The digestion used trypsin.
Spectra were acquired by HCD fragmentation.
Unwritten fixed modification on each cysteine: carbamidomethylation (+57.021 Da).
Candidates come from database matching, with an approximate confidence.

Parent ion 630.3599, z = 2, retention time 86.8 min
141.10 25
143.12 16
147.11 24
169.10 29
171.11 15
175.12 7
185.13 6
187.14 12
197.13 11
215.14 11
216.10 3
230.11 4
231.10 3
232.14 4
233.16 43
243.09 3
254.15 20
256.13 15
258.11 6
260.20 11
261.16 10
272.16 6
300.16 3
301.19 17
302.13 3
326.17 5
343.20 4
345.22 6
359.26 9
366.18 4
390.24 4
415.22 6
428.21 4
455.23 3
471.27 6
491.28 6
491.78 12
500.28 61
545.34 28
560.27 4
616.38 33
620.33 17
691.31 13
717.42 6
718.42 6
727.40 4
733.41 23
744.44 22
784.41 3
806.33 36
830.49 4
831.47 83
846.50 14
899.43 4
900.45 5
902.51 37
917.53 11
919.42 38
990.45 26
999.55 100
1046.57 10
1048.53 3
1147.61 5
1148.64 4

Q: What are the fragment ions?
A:
- 175.12: y1
- 232.14: y2
- 345.22: y3
- 545.34: y5
- 616.38: y6
- 744.44: y7
- 831.47: y8
- 902.51: y9
- 999.55: y10
- 500.28: y10^2
- 261.16: b2
- 727.40: y7-NH3
- 491.28: y10-H2O^2
- 233.16: a2
- 141.10: int. PA-CO
- 143.12: int. LG-CO
- 169.10: int. PA
- 171.11: int. LG
- 216.10: int. SQ
- 256.13: int. PAS
- 455.23: int. PASQA

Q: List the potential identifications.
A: {"FIPASQATVLGR": "secure, 99%"}
Looks chimeric with: GTLALDMSGDGPK, charge 2, m/z 631.31; its peaks: y1 147.11, b3 272.16, y3 301.19, b4 343.20, y6 560.27, y7 691.31, y8 806.33, y9 919.42, y10 990.45